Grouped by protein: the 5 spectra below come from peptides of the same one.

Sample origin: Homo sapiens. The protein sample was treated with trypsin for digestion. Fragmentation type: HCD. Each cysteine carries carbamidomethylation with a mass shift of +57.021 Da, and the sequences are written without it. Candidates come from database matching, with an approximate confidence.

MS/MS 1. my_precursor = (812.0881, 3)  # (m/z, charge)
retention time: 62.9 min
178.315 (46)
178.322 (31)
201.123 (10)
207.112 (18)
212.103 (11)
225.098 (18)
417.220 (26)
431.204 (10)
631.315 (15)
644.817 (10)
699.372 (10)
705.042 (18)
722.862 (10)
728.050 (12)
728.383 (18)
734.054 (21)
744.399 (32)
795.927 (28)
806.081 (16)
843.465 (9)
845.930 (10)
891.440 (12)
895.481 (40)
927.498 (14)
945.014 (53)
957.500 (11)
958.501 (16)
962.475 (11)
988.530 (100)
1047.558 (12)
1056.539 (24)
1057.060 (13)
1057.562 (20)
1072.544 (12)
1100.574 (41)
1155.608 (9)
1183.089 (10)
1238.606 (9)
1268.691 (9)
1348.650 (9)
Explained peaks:
mz,ion
417.220,y3
631.315,y5
744.399,y6
843.465,y7
1047.558,y9
895.481,y16^2+
945.014,y17^2+
988.530,y18^2+
1057.060,y19^2+
705.042,y19^3+
1100.574,y20^2+
734.054,y20^3+
644.817,b12^2+
722.862,b14^2+
845.930,b16^2+
207.112,a2
806.081,p-H2O^3+
201.123,internal SL
225.098,internal SH
1057.562,y19^2+ M+1
Candidates, best first:
#1 AYSHSVSLTRGEVGFVLVDNQR | near certain

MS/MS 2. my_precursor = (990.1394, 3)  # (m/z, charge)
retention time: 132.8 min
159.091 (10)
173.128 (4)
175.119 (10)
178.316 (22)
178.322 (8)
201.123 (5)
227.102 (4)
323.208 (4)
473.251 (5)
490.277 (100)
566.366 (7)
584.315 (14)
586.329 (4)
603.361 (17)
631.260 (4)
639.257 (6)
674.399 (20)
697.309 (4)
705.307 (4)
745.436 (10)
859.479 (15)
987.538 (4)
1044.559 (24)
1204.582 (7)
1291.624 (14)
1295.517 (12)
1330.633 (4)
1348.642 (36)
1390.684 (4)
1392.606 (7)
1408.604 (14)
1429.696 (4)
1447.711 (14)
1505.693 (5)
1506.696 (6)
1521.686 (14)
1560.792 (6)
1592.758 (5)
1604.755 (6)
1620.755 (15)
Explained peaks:
mz,ion
175.119,y1
490.277,y4
603.361,y5
674.399,y6
745.436,y7
859.479,y8
987.538,y9
1044.559,y10
1204.582,y11
1291.624,y12
1348.642,y13
1447.711,y14
1560.792,y15
1295.517,b10
1408.604,b11
1521.686,b12
1620.755,b13
473.251,y4-NH3
586.329,y5-NH3
1330.633,y13-H2O
1429.696,y14-H2O
639.257,b10-H2O^2+
1592.758,a13
Candidates, best first:
#1 RFDFM[Oxidation]GTCTYLLVGSCGQNAALPAFR | near certain

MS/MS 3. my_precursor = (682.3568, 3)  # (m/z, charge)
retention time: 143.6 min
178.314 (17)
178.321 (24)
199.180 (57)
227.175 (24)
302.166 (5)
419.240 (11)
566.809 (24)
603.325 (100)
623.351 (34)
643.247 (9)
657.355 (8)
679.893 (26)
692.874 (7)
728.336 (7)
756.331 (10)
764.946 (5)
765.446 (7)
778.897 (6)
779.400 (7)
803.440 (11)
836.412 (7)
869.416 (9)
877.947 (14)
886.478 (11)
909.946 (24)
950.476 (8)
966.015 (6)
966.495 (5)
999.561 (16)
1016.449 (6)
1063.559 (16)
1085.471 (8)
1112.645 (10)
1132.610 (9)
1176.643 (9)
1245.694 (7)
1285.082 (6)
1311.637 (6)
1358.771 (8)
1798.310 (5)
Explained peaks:
mz,ion
419.240,y3
603.325,y5
302.166,y5^2+
803.440,y7
950.476,y8
1063.559,y9
1176.643,y10
657.355,y11^2+
692.874,y12^2+
778.897,y14^2+
836.412,y15^2+
909.946,y16^2+
966.495,y17^2+
227.175,b2
869.416,b8
886.478,y8-CH4SO
999.561,y9-CH4SO
1112.645,y10-CH4SO
877.947,y16-CH4SO^2+
1311.637,b12-H2O
199.180,a2
779.400,y14^2+ M+1
Candidates, best first:
#1 LLFDGDAHLLM[Oxidation]SIPSPFR | near certain

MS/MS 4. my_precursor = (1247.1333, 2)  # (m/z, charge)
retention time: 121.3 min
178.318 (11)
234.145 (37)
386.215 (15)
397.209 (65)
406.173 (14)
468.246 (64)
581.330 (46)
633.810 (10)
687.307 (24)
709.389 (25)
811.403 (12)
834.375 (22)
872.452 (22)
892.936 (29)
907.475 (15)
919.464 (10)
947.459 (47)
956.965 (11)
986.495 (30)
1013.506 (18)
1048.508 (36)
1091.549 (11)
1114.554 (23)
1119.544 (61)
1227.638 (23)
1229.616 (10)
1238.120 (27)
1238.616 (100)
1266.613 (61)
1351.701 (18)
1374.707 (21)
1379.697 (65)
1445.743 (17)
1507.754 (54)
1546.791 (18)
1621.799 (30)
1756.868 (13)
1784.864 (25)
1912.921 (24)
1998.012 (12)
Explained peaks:
mz,ion
234.145,y2
397.209,y3
468.246,y4
581.330,y5
709.389,y6
872.452,y7
986.495,y8
1114.554,y9
1227.638,y10
1374.707,y11
1445.743,y12
1546.791,y13
687.307,b6
834.375,b7
947.459,b8
1048.508,b9
1119.544,b10
1266.613,b11
633.810,b11^2+
1379.697,b12
1507.754,b13
1621.799,b14
811.403,b14^2+
1784.864,b15
892.936,b15^2+
1912.921,b16
956.965,b16^2+
1013.506,b17^2+
919.464,a8
1091.549,a10
1351.701,a12
1756.868,a15
1238.120,p-H2O^2+
1238.616,p-NH3^2+
406.173,internal QNY
Candidates, best first:
#1 NTGREEFLTAFLQNYQLAYSK | very likely

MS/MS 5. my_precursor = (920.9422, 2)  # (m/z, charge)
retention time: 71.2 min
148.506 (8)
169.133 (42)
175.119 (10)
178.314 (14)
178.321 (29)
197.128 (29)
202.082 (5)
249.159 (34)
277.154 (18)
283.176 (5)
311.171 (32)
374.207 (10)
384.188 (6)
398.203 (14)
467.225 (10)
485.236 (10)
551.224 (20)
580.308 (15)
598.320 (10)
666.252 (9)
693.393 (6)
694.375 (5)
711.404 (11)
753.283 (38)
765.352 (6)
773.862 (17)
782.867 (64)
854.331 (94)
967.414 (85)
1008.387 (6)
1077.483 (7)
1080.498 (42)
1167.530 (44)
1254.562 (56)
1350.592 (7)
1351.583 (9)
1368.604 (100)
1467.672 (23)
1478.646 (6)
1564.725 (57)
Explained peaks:
mz,ion
175.119,y1
551.224,y4
666.252,y5
753.283,y6
854.331,y7
967.414,y8
1080.498,y9
1167.530,y10
1254.562,y11
1368.604,y12
1467.672,y13
1564.725,y14
782.867,y14^2+
277.154,b2
374.207,b3
1350.592,y12-H2O
1351.583,y12-NH3
773.862,y14-H2O^2+
249.159,a2
169.133,internal PV-CO
197.128,internal PV
202.082,internal NS
311.171,internal PVN
398.203,internal PVNS
485.236,internal PVNSS
598.320,internal PVNSSL
Candidates, best first:
#1 YLPVNSSLLTSDCSER | near certain

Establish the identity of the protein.
IgGFc-binding protein (FCGBP, Q9Y6R7).